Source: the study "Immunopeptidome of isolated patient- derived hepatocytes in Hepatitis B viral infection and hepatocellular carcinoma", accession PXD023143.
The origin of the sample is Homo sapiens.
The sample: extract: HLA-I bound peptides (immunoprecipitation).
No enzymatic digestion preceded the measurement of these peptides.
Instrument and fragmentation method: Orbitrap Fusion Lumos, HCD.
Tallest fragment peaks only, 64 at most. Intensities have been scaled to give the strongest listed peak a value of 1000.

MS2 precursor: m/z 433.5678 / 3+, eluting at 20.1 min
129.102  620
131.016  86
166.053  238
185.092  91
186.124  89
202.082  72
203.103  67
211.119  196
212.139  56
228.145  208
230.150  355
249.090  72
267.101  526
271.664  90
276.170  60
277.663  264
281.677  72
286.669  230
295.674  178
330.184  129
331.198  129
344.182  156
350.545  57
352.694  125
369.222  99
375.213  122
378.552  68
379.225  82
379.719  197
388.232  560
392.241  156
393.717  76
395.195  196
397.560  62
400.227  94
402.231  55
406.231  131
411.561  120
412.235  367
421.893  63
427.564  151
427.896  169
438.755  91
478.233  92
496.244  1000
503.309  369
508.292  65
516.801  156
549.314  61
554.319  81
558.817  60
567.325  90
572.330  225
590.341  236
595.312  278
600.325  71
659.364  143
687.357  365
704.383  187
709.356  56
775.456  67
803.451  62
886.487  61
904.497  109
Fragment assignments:
166.053	y1+
267.101	y2+
395.195	y3+
496.244	y4+
595.312	y5+
709.356	y6+
228.145	b2+
375.213	b3+
503.309	b4+
590.341	b5+
295.674	b5++
704.383	b6+
352.694	b6++
803.451	b7+
402.231	b7++
904.497	b8+
516.801	b9++
567.325	b10++
203.103	y2-CH4SO+
249.090	y2-H2O+
331.198	y3-CH4SO+
478.233	y4-H2O+
211.119	b2-NH3+
572.330	b5-H2O+
286.669	b5-H2O++
687.357	b6-NH3+
344.182	b6-NH3++
393.717	b7-NH3++
886.487	b8-H2O+
508.292	b9-NH3++
558.817	b10-NH3++
775.456	a7+
412.235	prec-CH4SO+++
427.564	prec-H2O+++
427.896	prec-NH3+++
202.082	internal-SN
212.139	internal-TK-H2O
230.150	internal-TK
276.170	internal-FK
Putative IDs:
  ARFKSNVTKTM(ox) | 0.99
Modifications: oxidation on M11
Monoisotopic mass: 1297.6813 Da
Precursor error: +0.2 ppm
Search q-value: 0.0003
Species: Homo sapiens